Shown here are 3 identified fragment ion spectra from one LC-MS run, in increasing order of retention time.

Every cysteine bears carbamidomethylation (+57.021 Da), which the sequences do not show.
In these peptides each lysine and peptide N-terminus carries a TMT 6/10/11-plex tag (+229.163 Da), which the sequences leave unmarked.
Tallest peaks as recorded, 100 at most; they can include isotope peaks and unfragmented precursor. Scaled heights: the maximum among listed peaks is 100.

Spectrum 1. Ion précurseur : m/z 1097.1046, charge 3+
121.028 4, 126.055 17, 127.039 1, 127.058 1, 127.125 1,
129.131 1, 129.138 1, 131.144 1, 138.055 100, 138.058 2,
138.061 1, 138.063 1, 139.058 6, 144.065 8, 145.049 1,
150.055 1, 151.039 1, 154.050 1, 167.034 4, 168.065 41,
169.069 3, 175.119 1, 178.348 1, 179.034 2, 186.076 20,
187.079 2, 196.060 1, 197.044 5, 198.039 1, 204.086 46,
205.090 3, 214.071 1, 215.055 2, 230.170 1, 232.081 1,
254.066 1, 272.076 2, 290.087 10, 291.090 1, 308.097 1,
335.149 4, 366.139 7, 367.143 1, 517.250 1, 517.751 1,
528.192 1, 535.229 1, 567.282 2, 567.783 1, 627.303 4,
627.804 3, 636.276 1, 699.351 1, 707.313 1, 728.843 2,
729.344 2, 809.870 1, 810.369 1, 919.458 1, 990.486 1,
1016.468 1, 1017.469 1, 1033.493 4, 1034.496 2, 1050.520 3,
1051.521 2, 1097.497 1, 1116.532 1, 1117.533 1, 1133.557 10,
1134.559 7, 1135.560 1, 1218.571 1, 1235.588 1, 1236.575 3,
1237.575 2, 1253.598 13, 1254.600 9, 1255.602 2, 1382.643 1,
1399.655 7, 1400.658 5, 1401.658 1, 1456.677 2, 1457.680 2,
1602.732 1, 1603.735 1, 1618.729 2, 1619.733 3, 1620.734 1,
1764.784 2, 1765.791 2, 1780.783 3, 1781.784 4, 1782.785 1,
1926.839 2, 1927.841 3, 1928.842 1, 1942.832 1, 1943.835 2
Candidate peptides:
1. N[+2237.7827]ATAECR with an M+1 precursor - 0.90
PTMs: an N-glycan of composition HexNAc4Hex6Fuc1NeuGc1 on N1 | Molecular formula: C123[13C]4H211N18[15N]O78S | Bonds covered: 2 of 6 | Protein's organism: Mus musculus
Annotated peaks: y2 +CR at 335.149, y6 at 707.313, HexNAc fragment oxonium at 138.055, HexNAc fragment oxonium at 144.065, HexNAc-2H2O oxonium at 168.065, HexNAc-H2O oxonium at 186.076, HexNAc oxonium at 204.086, NeuGc-H2O oxonium at 290.087, NeuGc oxonium at 308.097, HexHexNAc oxonium at 366.139, Y1(2+) at 627.303, Y2(2+) at 728.843, Y3(2+) at 809.870, Y0 at 1050.520, Y1 at 1253.598, Y1+Fuc at 1399.655, Y2 at 1456.677, Y2+Fuc at 1602.732, Y3 at 1618.729, Y4 at 1780.783, Y5 at 1942.832, intact tag at 230.170, reporter ion at 127.125, reporter ion at 129.131, reporter ion at 129.138, reporter ion at 131.144, HexNAc-2H2O oxonium M+1 at 169.069, HexNAc-H2O oxonium M+1 at 187.079, HexNAc oxonium M+1 at 205.090, NeuGc-H2O oxonium M+1 at 291.090, HexHexNAc oxonium M+1 at 367.143, Y1(2+) M+1 at 627.804, Y2(2+) M+1 at 729.344, Y3(2+) M+1 at 810.369, Y0 M+1 at 1051.521, Y1 M+1 at 1254.600, Y1 M+2 at 1255.602, Y1+Fuc M+1 at 1400.658, Y1+Fuc M+2 at 1401.658, Y2 M+1 at 1457.680, Y2+Fuc M+1 at 1603.735, Y3 M+1 at 1619.733, Y3 M+2 at 1620.734, Y4 M+1 at 1781.784, Y4 M+2 at 1782.785, Y5 M+1 at 1943.835

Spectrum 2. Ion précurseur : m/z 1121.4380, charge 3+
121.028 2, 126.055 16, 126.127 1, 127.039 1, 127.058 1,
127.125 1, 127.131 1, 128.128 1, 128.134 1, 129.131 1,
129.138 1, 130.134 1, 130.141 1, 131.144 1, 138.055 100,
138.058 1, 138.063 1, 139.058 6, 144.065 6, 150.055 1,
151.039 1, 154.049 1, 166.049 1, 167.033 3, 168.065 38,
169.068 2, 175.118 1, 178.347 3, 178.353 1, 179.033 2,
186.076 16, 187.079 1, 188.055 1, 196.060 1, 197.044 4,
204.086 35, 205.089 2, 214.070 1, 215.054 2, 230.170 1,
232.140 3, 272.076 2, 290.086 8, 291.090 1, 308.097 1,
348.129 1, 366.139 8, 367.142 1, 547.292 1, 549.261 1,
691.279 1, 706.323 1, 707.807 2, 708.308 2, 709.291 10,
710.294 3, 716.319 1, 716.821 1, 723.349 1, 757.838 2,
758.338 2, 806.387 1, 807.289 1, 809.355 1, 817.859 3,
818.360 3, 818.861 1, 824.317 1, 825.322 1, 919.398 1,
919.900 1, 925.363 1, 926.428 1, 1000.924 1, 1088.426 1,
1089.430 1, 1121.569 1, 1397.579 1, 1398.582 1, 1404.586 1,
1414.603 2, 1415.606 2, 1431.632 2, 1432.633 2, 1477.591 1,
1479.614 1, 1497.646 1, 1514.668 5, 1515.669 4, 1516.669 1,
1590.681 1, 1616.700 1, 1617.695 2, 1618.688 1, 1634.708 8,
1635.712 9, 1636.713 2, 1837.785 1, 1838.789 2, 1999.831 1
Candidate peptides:
1. N[+1929.6719]YTDCTSEGR with an M+1 precursor - 0.90
PTMs: an N-glycan of composition HexNAc4Hex5NeuGc1 on N1 | Molecular formula: C127[13C]4H210N21[15N]O77S | Bonds covered: 2 of 9
Annotated peaks: y2 +GR at 232.140, y6 at 709.291, HexNAc fragment oxonium at 138.055, HexNAc fragment oxonium at 144.065, HexNAc-2H2O oxonium at 168.065, HexNAc-H2O oxonium at 186.076, HexNAc oxonium at 204.086, NeuGc-H2O oxonium at 290.086, NeuGc oxonium at 308.097, HexHexNAc oxonium at 366.139, Y0(2+) at 716.319, Y1(2+) at 817.859, Y0 at 1431.632, Y1 at 1634.708, Y2 at 1837.785, intact tag at 230.170, reporter ion at 126.127, reporter ion at 127.125, reporter ion at 127.131, reporter ion at 128.128, reporter ion at 128.134, reporter ion at 129.131, reporter ion at 129.138, reporter ion at 130.134, reporter ion at 130.141, reporter ion at 131.144, HexNAc fragment oxonium M+1 at 139.058, HexNAc-2H2O oxonium M+1 at 169.068, HexNAc-H2O oxonium M+1 at 187.079, HexNAc oxonium M+1 at 205.089, NeuGc-H2O oxonium M+1 at 291.090, HexHexNAc oxonium M+1 at 367.142, y6 M+1 at 710.294, Y0(2+) M+1 at 716.821, Y1(2+) M+1 at 818.360, Y1(2+) M+2 at 818.861, Y0 M+1 at 1432.633, Y1 M+1 at 1635.712, Y1 M+2 at 1636.713, Y2 M+1 at 1838.789

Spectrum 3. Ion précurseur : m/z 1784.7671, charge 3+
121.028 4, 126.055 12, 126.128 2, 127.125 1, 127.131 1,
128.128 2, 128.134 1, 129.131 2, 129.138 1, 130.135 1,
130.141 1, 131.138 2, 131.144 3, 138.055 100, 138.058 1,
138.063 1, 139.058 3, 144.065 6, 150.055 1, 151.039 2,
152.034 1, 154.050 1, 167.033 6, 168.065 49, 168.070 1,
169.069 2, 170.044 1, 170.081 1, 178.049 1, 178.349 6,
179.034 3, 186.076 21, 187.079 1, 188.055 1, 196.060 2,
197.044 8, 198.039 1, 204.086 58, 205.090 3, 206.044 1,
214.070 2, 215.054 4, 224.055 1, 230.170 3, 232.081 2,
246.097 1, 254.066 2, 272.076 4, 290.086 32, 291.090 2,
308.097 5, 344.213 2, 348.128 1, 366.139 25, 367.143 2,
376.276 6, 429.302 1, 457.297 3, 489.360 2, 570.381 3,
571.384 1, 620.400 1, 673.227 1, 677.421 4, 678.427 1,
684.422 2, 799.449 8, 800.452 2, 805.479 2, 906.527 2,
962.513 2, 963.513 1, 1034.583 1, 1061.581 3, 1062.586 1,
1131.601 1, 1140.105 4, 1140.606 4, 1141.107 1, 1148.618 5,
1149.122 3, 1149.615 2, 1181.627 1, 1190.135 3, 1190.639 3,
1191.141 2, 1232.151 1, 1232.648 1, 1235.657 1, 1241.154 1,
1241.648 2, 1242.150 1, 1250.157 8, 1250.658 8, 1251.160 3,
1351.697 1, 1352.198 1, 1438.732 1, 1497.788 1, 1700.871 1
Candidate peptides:
1. NLINDYVSNQTQGMIK, glycosylated (about 3056 Da of glycan, composition uncertain) - 0.90
Annotated peaks: y1 +K at 376.276, y2 +I at 489.360, y3 +M at 620.400, y4 +G at 677.421, y5 +Q at 805.479, y6 +T at 906.527, y7 +Q at 1034.583, y9 +SN at 1235.657, b1 +N at 344.213, b2 +L at 457.297, b3 +I at 570.381, b4 +N at 684.422, b5 +D at 799.449, b6 +Y at 962.513, b7 +V at 1061.581, b8 +S at 1148.618, a2 at 429.302, HexNAc fragment oxonium at 138.055, HexNAc fragment oxonium at 144.065, HexNAc-2H2O oxonium at 168.065, HexNAc-H2O oxonium at 186.076, HexNAc oxonium at 204.086, NeuGc-H2O oxonium at 290.086, NeuGc oxonium at 308.097, HexHexNAc oxonium at 366.139, Y1(2+) at 1250.157, Y2(2+) at 1351.697, intact tag at 230.170, reporter ion at 126.128, reporter ion at 127.125, reporter ion at 127.131, reporter ion at 128.128, reporter ion at 128.134, reporter ion at 129.131, reporter ion at 129.138, reporter ion at 130.135, reporter ion at 130.141, reporter ion at 131.138, reporter ion at 131.144, HexNAc fragment oxonium M+1 at 139.058, HexNAc-2H2O oxonium M+1 at 169.069, HexNAc-H2O oxonium M+1 at 187.079, HexNAc oxonium M+1 at 205.090, NeuGc-H2O oxonium M+1 at 291.090, HexHexNAc oxonium M+1 at 367.143, b3 M+1 at 571.384, y4 M+1 at 678.427, b5 M+1 at 800.452, b6 M+1 at 963.513, b7 M+1 at 1062.586, b8 M+1 at 1149.615, Y1(2+) M+1 at 1250.658, Y1(2+) M+2 at 1251.160, Y2(2+) M+1 at 1352.198

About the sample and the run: The study's record names Homo sapiens and Mus musculus. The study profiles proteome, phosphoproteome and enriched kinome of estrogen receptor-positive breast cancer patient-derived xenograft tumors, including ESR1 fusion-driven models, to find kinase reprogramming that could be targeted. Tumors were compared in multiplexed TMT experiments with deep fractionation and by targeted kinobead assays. Sample details: material: patient-derived xenograft tumor; clinical group: ER-positive breast cancer; fraction: 04. Digestion protease: trypsin. Instrument = LTQ Orbitrap; fragmentation = HCD.